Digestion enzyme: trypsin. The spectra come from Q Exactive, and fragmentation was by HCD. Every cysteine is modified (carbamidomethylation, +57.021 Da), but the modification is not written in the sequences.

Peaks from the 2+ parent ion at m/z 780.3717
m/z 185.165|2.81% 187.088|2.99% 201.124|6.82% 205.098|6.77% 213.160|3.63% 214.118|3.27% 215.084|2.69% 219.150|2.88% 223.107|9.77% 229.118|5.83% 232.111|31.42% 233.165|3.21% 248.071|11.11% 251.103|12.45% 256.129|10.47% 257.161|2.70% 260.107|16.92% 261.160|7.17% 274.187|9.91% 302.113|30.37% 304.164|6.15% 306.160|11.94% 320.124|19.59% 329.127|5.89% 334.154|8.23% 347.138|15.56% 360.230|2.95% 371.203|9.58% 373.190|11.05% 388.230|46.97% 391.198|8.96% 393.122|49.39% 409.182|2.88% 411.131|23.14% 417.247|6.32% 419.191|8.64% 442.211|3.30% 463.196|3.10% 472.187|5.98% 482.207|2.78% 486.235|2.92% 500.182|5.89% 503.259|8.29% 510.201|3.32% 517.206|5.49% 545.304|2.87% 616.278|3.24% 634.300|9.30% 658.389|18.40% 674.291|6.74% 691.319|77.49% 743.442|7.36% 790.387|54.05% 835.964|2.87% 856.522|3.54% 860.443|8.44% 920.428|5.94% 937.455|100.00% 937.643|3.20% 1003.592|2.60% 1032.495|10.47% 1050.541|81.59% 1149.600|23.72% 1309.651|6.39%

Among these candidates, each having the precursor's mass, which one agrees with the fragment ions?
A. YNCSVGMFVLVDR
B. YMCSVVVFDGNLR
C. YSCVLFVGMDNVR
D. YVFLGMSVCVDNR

YSCVLFVGMDNVR, option C. Matched b and y fragment ions: 0 for A, 0 for B, 12 for C and 1 for D.

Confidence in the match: 0.99
Peaks accounted for:
int. VL-CO	185.165
int. VL	213.160
int. NV	214.118
a2	223.107
int. CV-CO	232.111
int. LF-CO	233.165
int. SC	248.071
b2	251.103
y2-NH3	257.161
int. CV	260.107
int. LF	261.160
y2	274.187
int. FVG	304.164
int. SCV-H2O	329.127
int. SCV	347.138
int. VLF	360.230
y3-NH3	371.203
int. CVL	373.190
y3	388.230
b3-H2O	393.122
b3	411.131
int. LFVG	417.247
a4	482.207
y4-NH3	486.235
y4	503.259
b4	510.201
y5	634.300
y6-NH3	674.291
y6	691.319
y7	790.387
y8-NH3	920.428
y8	937.455
y9	1050.541
y10	1149.600